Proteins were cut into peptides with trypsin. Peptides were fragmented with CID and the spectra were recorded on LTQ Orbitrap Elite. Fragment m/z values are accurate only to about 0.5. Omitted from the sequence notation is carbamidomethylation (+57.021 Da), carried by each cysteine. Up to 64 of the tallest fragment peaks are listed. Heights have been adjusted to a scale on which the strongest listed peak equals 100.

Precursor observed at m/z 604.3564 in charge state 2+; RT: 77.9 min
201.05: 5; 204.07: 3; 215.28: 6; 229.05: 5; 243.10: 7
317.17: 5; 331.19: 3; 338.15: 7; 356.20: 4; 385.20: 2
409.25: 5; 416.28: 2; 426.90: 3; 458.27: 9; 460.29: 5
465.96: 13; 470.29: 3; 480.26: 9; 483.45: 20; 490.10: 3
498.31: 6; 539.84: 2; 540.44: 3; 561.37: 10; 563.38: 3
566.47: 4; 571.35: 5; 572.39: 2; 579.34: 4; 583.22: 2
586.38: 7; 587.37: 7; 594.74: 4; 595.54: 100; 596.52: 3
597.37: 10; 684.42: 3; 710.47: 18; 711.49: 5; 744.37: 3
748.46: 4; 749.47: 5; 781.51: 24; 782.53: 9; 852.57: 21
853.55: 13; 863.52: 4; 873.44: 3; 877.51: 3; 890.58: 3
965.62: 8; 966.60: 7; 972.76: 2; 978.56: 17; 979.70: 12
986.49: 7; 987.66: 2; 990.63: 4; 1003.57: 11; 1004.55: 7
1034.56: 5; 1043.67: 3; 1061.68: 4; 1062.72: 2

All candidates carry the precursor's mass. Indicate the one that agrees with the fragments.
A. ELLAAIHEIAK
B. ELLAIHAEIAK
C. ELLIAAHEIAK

The answer is A, ELLAAIHEIAK.

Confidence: near certain
Fragment assignments: precursor-H2O++ at 595.54, y7+ at 781.51, y8+ at 852.57, y9++ at 483.45, y6+ at 710.47, y8+ isotope at 853.55, y5+ at 597.37, y7+ isotope at 782.53, b5-H2O+ at 480.26, y9+ at 965.62, b2+ at 243.10, b3-H2O+ at 338.15, y9+ isotope at 966.60, b5+ at 498.31, b4-H2O+ at 409.25, y4+ at 460.29, y6+ isotope at 711.49, y5-H2O+ at 579.34, b3+ at 356.20, b9+ at 990.63, b7+ at 748.46, a5+ at 470.29, y3+ at 331.19, b10-H2O+ at 1043.67, b8+ at 877.51, y10++ at 539.84